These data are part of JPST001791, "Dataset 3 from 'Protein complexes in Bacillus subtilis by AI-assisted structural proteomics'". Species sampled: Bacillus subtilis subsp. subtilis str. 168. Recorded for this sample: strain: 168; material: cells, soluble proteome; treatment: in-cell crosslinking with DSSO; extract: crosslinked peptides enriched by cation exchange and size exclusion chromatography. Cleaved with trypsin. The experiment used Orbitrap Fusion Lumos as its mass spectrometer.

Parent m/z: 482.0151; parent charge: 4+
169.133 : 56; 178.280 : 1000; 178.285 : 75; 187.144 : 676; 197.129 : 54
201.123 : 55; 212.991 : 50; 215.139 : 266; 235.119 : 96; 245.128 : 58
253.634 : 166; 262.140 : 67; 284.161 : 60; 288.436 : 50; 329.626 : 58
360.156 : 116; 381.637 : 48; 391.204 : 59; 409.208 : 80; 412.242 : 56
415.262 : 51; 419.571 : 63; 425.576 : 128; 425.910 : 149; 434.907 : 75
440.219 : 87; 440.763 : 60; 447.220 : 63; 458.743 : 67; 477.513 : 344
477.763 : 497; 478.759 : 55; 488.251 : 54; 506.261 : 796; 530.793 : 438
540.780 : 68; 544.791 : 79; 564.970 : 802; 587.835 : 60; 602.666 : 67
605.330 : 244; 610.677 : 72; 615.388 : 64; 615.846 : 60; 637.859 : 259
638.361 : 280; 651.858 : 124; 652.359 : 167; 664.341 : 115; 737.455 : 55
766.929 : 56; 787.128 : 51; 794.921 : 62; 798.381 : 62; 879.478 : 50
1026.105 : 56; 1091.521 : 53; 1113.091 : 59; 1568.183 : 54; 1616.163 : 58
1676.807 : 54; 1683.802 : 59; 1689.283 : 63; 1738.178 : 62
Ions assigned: y2 (262.140), y3 (409.208), y4 (506.261), y4++ (253.634), y5 (605.330), b2 (215.139), y4-H2O (488.251), y8-H2O++ (458.743), b2-H2O (197.129), b11-H2O++ (544.791), b13-H2O++ (651.858), a2 (187.144), parent-H2O++++ (477.513), parent-NH3++++ (477.763), PFD internal (360.156), b13-H2O++ isotope (652.359)
Top candidate: TIGLAHVADLDTIVPFDK
Confidence: good
Mods: none
Calculated mass: 1924.0306 Da
Mass error: +0.4 ppm
Share of listed intensity explained: 40%
Cleavages seen: 5 of 17
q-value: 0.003
Source protein: Methylthioribose kinase (mtnK, O31663)
Neutral mass: 1924.031 Da